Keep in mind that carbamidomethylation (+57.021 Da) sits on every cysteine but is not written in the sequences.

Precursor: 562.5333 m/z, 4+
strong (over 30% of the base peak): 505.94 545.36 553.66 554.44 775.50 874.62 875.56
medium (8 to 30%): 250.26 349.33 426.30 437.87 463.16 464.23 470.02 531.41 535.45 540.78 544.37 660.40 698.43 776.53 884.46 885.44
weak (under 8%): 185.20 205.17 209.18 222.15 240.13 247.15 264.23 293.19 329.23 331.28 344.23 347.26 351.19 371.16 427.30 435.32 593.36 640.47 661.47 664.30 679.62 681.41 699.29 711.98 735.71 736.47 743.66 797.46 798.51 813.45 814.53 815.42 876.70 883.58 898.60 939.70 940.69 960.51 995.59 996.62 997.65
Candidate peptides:
1. GPNTEADR(+10)K(+8)TAYNNVQVGER(+10) (98%)
Monoisotopic mass: 2246.1034 Da
Matched intensity: 18%
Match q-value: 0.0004
Stretches of unproven order: G1-N3, T4-E5, A6-R8, K9-Y12, V15-Q16, G18-E19
Fragment matches: 874.62 [y15++]; 660.40 [y17+++]; 463.16 [y8++]; 250.26 [b5++]; 426.30 [b8++]; 349.33 [y6++]; 470.02 [y4]; 185.20 [y1]; 371.16 [y3]

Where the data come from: Origin (species): Staphylococcus aureus subsp. aureus str. Newman. Sample details: strain: Newman; material: cells; medium: chemically defined medium without methionine; treatment: methionine addition after methionine deprivation; dose: 10 mM methionine. Protein digestion was performed with trypsin. Fragment tolerance: 0.5 m/z.